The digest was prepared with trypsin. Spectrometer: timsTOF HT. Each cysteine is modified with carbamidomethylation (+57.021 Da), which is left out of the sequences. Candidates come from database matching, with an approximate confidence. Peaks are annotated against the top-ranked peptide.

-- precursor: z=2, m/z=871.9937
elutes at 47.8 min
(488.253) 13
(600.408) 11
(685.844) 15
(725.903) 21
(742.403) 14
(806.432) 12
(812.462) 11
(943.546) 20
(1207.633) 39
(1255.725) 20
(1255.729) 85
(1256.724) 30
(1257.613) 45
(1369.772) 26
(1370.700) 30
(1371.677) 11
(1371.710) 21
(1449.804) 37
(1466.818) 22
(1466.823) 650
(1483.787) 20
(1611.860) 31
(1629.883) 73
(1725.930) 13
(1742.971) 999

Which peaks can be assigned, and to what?
600.408 y5, 943.546 y8, 1255.725 y11, 1369.772 y12, 1466.823 y13, 1629.883 y14, 488.253 b4, 1257.613 b11, 1370.700 b12, 685.844 b12^2, 1483.787 b13, 742.403 b13^2, 1449.804 y13-NH3, 1611.860 y14-H2O, 806.432 y14-H2O^2, 1742.971 prec, 1256.724 y11 iso1, 1371.710 b12 iso1

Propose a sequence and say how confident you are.
IYPNPSKDEVNILLK, almost certain, 99%

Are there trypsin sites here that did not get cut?
1: after K7.